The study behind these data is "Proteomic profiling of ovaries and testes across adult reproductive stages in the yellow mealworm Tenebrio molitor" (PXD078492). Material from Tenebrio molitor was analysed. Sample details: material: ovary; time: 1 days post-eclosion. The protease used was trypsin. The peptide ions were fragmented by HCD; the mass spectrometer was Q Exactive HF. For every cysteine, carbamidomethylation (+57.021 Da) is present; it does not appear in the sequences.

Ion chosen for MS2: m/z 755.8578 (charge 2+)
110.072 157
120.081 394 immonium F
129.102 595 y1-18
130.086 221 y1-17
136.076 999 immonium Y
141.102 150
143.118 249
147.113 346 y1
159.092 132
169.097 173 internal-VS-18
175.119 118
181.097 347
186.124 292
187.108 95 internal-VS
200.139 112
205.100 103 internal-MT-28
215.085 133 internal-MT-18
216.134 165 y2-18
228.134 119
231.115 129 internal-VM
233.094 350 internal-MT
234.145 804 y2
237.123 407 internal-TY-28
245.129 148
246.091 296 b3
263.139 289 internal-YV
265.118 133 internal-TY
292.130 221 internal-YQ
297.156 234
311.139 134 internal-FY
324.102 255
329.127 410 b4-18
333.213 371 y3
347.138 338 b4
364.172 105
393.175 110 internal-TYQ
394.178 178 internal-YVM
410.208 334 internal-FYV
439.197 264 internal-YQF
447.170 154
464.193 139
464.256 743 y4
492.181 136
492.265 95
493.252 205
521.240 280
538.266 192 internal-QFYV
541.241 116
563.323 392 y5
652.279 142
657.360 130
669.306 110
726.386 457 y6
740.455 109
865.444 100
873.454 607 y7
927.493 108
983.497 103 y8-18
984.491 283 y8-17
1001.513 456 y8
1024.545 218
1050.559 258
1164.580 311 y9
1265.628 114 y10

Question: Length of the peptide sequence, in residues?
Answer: Residue count: 13.

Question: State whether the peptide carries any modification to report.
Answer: No modifications to list.

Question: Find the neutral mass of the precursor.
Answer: (m/z − 1.00728) × 2 = 1509.701 Da.

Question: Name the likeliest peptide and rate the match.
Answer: GGMTYQFYVMVSK, 0.99

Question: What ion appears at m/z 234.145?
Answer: The ion at m/z 234.145 is y2, corresponding to the last 2 residues (SK), charge 1+.

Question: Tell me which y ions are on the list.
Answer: y1, y2, y3, y4, y5, y6, y7, y8, y9 and y10.